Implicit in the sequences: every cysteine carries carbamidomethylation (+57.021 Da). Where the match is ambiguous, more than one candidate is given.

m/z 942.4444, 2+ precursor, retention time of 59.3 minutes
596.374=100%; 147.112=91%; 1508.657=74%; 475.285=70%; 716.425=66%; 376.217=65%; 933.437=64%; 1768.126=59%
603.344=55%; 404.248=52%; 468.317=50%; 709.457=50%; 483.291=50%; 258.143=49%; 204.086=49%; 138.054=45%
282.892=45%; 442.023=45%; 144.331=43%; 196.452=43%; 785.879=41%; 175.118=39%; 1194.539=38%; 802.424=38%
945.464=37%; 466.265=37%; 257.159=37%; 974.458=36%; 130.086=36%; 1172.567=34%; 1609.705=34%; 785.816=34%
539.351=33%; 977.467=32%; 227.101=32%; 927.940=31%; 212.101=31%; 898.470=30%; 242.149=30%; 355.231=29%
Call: SPELRDEFGYNAETQK, good
Modified residues: none
Molecular formula: C81H122N22O30
Calculated monoisotopic mass: 1882.8697 Da
Error: +2.4 ppm
Share of listed intensity explained: 30%
Backbone bonds with an ion: 6 of 15
Protein match: ADP-ribosylation factor interacting protein 2b (ARFIP2, A0A671WJQ3)
Position in protein: 216-231
Taxon: Sparus aurata
Precursor neutral mass: 1882.874 Da
Explained peaks: y1-NH3 at 130.086 | y1 at 147.112 | y2-H2O at 257.159 | y2-NH3 at 258.143 | y3 at 376.217 | y13++ at 785.879 | parent-H2O++ at 933.437 | b8 at 974.458 | b10 at 1194.539 | b13 at 1508.657 | b14 at 1609.705

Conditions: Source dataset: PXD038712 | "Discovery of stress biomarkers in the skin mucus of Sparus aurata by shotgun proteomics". The sample is from Sparus aurata. Recorded for this sample: material: skin mucus; treatment: hypoxia. Proteins were proteolysed with trypsin. Source instrument: Q Exactive.